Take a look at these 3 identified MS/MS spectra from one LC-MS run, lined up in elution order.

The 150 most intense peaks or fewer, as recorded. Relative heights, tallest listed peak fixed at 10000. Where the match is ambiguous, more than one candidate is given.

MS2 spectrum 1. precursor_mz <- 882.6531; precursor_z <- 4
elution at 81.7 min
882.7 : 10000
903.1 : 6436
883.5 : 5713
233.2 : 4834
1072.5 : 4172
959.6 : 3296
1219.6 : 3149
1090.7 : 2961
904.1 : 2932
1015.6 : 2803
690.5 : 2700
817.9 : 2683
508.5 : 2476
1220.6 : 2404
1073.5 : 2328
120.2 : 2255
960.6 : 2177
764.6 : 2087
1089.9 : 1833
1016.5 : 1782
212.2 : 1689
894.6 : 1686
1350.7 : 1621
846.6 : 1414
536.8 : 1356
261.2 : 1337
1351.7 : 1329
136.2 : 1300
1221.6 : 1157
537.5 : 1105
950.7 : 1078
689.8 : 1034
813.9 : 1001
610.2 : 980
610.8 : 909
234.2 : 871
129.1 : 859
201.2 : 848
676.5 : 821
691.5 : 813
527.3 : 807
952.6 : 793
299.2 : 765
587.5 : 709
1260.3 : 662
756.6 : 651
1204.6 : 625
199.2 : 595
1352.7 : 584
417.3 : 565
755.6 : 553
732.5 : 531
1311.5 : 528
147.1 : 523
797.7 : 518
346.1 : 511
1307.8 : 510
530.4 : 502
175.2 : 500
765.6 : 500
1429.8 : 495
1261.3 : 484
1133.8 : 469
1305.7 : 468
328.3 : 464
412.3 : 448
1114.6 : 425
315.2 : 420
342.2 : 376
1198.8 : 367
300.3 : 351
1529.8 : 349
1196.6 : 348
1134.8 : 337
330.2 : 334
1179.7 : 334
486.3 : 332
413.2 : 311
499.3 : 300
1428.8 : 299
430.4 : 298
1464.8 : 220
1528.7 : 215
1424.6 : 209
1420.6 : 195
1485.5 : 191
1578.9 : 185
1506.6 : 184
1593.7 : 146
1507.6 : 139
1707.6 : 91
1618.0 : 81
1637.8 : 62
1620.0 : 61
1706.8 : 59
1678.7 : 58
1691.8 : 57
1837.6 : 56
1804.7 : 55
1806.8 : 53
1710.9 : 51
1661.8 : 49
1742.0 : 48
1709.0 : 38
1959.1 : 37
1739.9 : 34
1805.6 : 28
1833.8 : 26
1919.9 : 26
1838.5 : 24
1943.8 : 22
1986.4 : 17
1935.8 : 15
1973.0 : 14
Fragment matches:
147.1  y1
530.4  y5
587.5  y6
690.5  y7
1015.6  y10
508.5  y10++
1072.5  y11
536.8  y11++
1219.6  y12
610.2  y12++
1350.7  y13
732.5  y14++
1133.8  y21++
1428.8  y26++
1485.5  y27++
1528.7  y28++
261.2  b2
894.6  b16++
1305.7  b23++
129.1  y1-H2O
1114.6  b10-NH3
233.2  a2
330.2  a3
1089.9  y30+++ or b19++
120.2  imm F
136.2  imm Y
691.5  y7 M+1
1073.5  y11 M+1
1220.6  y12 M+1
1351.7  y13 M+1
Candidate sequences: {"LFPNSLDQTDMHGDSEYNIMFGPDICGPGTKK": 0.90}
Protein: Calreticulin (CALR, P27797) | Location: 112-143 | Species: Homo sapiens

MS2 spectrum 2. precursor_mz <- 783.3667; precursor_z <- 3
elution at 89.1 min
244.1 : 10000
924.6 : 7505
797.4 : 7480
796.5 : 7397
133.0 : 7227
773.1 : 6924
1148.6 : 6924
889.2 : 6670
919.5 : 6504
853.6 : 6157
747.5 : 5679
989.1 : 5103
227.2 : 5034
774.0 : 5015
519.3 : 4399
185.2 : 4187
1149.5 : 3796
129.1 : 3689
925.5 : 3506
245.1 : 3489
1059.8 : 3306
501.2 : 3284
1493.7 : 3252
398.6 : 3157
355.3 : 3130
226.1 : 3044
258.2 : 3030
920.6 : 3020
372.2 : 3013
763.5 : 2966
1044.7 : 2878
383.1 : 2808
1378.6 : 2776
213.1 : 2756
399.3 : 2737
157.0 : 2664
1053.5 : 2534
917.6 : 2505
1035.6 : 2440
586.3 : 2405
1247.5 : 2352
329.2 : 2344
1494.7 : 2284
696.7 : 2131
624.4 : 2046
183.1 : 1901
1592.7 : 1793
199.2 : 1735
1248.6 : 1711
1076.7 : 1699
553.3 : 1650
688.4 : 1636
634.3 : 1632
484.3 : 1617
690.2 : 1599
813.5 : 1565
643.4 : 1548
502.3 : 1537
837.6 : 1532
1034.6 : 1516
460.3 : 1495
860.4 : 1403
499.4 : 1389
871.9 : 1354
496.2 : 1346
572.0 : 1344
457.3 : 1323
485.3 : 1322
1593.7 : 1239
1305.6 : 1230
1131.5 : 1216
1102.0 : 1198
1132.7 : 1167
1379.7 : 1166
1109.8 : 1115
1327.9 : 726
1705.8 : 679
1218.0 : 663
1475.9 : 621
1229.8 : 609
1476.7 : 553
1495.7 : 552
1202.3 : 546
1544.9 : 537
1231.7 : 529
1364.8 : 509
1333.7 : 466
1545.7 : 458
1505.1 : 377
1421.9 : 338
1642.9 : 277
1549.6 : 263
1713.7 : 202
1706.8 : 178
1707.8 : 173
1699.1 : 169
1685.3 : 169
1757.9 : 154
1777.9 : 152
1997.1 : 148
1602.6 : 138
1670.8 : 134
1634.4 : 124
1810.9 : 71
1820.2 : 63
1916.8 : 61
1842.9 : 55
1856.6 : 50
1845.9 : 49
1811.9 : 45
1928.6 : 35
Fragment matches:
519.3  y4
634.3  y5
763.5  y6
919.5  y8
1034.6  y9
1148.6  y10
1247.5  y11
624.4  y11++
1378.6  y12
690.2  y12++
1493.7  y13
747.5  y13++
1592.7  y14
1705.8  y15
853.6  y15++
889.2  y16++
924.6  y17++
989.1  y18++
244.1  b2
372.2  b3
501.2  b4
643.4  b6
1102.0  b20++
129.1  y1-H2O
1229.8  y11-H2O
226.1  b2-H2O
484.3  b4-NH3
460.3  y8++ or y12+++
920.6  y8 M+1
1149.5  y10 M+1
1248.6  y11 M+1
1379.7  y12 M+1
1494.7  y13 M+1
1593.7  y14 M+1
1706.8  y15 M+1
Candidate sequences: {"DQQEAALVDMVNDGVEDLRCK": 0.90}
Protein: Glutathione S-transferase P (GSTP1, P09211) | Location: 83-103 | Species: Homo sapiens

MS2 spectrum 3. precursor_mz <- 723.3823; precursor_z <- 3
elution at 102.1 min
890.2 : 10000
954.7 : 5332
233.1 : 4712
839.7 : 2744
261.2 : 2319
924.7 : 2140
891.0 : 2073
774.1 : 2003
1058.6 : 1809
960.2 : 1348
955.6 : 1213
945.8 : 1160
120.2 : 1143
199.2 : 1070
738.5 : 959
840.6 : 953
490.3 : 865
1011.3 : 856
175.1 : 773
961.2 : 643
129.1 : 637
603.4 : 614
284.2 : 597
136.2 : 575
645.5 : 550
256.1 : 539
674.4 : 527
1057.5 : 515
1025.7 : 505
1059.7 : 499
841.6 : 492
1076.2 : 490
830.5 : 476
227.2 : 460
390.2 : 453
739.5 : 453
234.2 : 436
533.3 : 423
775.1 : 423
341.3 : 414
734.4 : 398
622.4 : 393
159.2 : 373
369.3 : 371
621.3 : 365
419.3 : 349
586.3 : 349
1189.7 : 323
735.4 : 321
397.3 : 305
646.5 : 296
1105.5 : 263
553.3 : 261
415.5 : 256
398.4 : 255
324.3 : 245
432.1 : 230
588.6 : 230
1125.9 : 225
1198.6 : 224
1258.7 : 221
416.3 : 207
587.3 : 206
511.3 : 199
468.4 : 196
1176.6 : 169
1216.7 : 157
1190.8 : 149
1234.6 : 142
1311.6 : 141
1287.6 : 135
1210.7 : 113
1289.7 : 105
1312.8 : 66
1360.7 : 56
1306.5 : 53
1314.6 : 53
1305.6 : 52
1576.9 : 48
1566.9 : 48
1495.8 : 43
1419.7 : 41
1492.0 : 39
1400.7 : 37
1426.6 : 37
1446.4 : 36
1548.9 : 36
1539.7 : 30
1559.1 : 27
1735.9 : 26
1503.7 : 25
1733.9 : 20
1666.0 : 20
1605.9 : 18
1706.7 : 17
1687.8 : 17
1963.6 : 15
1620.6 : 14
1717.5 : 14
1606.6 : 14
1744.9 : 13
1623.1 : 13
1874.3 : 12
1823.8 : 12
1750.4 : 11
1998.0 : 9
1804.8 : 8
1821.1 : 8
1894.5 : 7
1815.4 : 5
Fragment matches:
175.1  y1
419.3  y3
490.3  y4
603.4  y5
1198.6  y10
734.4  y12++
890.2  y15++
954.7  y16++
1011.3  y17++
261.2  b2
390.2  b3
586.3  y5-NH3
945.8  y16-H2O++
233.1  a2
839.7  b7-H2O or b14++
120.2  imm F
136.2  imm Y
Candidate sequences: {"FLEPTLRLEYCEALAMLR": 0.90}
Protein: Aspartate--tRNA ligase, cytoplasmic (DARS1, P14868) | Location: 339-356 | Species: Homo sapiens

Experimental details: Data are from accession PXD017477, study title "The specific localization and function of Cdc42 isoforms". The sample is from Homo sapiens. GFP-Trap pull-down from transfected HEK cell lysates, on-bead trypsin/LysC digestion, C18 StageTip desalting; nanoLC C18 50 cm, 100 min gradient, Orbitrap Fusion with HCD and ion-trap MS/MS; Sequest HT/Proteome Discoverer search results (.msf). Conditions of this sample: strain: HEK; material: cell lysate; extract: GFP-Trap immunoprecipitation, on-bead trypsin/LysC digest; time: 2 days after transfection. The digestion used trypsin. The measurements used Orbitrap Fusion as the mass spectrometer and HCD for fragmentation. Expect fragment mass errors of up to 0.5 m/z.